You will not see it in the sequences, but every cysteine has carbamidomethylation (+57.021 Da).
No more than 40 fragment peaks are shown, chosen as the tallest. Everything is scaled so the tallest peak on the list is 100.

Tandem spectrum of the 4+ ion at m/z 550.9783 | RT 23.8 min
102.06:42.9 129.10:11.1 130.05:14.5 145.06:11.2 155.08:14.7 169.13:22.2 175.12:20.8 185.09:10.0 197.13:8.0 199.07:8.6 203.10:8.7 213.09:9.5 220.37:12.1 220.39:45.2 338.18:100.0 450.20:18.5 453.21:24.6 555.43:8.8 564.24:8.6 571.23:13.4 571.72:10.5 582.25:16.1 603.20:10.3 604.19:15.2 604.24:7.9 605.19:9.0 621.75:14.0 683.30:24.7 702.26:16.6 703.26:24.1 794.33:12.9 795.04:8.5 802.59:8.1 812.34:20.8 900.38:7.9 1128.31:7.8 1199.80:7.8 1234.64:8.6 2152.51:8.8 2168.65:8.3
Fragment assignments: 102.06 imm E, 175.12 y1, 338.18 y2, 453.21 y3, 564.24 y4-H2O, 571.23 b10-H2O++, 571.72 b10-NH3++, 582.25 y4, 621.75 b11-H2O++, 683.30 y5, 794.33 y6-H2O, 812.34 y6
Candidates, best first:
1. QKFHDSEGDDTEETEDYR (0.90)
Mods: none
Elemental formula: C90H129N25O40
Calculated mass: 2199.8829 Da
Intensity explained: 47%
Source protein: Bcl-2-associated transcription factor 1 (Bclaf1, Q8K019)
Protein's organism: Mus musculus
Observed mass: 2199.884 Da

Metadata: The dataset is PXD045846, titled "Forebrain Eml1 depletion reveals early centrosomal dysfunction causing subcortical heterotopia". The biological material was derived from Mus musculus. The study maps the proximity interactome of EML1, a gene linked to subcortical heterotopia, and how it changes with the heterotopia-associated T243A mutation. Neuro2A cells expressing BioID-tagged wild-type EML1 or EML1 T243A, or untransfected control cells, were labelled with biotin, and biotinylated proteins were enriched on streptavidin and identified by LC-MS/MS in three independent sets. The sample: strain: Neuro2A; material: cells; genotype: BioID-EML1 wild type; treatment: biotin; dose: 0.05 mM; extract: streptavidin pull-down of biotinylated proteins. Proteins were proteolysed with trypsin. Run on Q Exactive, fragmented with HCD.